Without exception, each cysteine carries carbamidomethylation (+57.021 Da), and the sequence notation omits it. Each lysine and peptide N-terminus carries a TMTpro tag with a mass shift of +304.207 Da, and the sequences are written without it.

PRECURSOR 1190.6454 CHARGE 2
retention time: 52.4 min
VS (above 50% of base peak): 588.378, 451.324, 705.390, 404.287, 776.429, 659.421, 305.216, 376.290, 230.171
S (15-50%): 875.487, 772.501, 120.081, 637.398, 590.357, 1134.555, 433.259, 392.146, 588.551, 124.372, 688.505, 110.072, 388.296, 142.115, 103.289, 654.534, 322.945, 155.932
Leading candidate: VWDAVSGDELMTLAHK - confident, 99%
Modifications: only the fixed ones
Theoretical neutral mass: 2379.2754 Da
Precursor error: +0.4 ppm
Explained intensity: 71%
Bonds covered: 10 of 15
Protein's organism: Mus musculus
Neutral mass: 2379.276 Da
Matched peaks:
y2+: 588.378
y1+: 451.324
b3+: 705.390
b1+: 404.287
b4+: 776.429
y3+: 659.421
cleaved tag: 305.216
a1+: 376.290
b5+: 875.487
y4+: 772.501
b2+: 590.357
b8+: 1134.555
imm. H: 110.072

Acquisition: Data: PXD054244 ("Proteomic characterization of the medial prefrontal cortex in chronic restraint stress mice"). Species sampled: Mus musculus. Conditions of this sample: material: medial prefrontal cortex. The peptides result from digestion with trypsin. Spectra were acquired on Orbitrap Fusion Lumos.